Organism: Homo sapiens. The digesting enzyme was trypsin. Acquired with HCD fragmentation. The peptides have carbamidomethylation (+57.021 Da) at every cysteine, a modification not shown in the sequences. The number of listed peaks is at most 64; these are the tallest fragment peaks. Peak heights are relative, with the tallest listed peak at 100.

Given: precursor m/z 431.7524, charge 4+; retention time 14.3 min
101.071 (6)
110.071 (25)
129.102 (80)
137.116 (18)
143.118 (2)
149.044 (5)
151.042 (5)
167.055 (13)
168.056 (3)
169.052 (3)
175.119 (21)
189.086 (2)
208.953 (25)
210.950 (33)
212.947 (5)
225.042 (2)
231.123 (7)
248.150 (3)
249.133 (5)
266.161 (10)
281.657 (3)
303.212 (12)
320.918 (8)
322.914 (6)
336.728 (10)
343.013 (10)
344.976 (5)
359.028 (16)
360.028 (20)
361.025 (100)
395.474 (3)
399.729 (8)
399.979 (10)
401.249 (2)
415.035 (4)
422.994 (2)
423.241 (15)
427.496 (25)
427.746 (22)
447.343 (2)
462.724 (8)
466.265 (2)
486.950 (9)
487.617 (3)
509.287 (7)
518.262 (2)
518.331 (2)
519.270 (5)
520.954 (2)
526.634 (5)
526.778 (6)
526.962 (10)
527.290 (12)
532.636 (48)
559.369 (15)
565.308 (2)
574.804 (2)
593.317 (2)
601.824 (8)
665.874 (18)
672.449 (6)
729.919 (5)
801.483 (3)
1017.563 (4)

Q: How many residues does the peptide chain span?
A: Residue count: 14.

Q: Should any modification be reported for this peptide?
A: No reportable modification.

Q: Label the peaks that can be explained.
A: y1 (175.119); y2 (303.212); y4 (559.369); y5 (672.449); y5(2+) (336.728); y6 (801.483); y6(2+) (401.249); y8 (1017.563); y8(2+) (509.287); y10(2+) (601.824); y11(2+) (665.874); y12(2+) (729.919); y12(3+) (486.950); y13(3+) (532.636); y13(4+) (399.729); b2 (266.161); b9(2+) (526.778); y10-17(2+) (593.317); b2-18 (248.150); b2-17 (249.133); b9-17(2+) (518.262); b10-17(2+) (574.804); precursor-17(4+) (427.496); Q immonium (101.071); H immonium (110.071); y13(4+)+i (399.979); precursor-17(4+)+i (427.746)

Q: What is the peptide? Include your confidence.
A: KHKKGQSEEIQKKR, confident